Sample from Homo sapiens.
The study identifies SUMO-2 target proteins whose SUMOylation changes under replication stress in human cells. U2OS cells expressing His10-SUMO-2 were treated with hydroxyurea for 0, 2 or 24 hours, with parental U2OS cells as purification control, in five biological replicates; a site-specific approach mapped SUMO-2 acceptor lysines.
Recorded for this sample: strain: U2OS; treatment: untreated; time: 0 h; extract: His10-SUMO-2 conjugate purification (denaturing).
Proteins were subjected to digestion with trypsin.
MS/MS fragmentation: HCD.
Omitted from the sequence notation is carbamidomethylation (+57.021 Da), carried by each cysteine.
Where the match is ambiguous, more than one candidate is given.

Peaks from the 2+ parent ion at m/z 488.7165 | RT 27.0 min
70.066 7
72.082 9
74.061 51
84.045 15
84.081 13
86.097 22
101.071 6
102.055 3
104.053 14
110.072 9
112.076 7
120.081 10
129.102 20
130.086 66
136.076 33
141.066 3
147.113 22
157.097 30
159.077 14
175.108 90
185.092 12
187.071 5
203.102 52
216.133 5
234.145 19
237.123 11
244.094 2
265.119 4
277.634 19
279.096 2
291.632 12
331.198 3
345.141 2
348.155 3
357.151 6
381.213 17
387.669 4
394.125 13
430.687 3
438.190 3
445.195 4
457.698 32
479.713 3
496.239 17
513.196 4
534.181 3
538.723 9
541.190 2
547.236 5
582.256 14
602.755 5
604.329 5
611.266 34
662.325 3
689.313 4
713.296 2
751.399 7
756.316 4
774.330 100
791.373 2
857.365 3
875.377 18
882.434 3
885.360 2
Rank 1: TTYDDFSK, very high, 99%
Precursor error: -0.1 ppm
Bonds covered: 7 of 7
Protein: Zinc finger protein 518A (ZNF518A, Q6AHZ1)
Protein's organism: Homo sapiens
Measured neutral mass: 975.418 Da
Annotation:
m/z 74.061: a1
m/z 84.081: immonium K-NH3
m/z 120.081: immonium F
m/z 129.102: y1-H2O
m/z 130.086: y1-NH3
m/z 136.076: immonium Y
m/z 147.113: y1
m/z 175.108: a2
m/z 185.092: b2-H2O
m/z 203.102: b2
m/z 216.133: y2-H2O
m/z 234.145: y2
m/z 237.123: internal-TY-CO
m/z 265.119: internal-TY
m/z 279.096: internal-YD
m/z 348.155: b3-H2O
m/z 381.213: y3
m/z 387.669: y6^2
m/z 394.125: internal-YDD
m/z 438.190: y7^2
m/z 479.713: p-H2O^2
m/z 496.239: y4
m/z 541.190: internal-YDDF
m/z 611.266: y5
m/z 756.316: y6-H2O
m/z 774.330: y6
m/z 857.365: y7-H2O
m/z 875.377: y7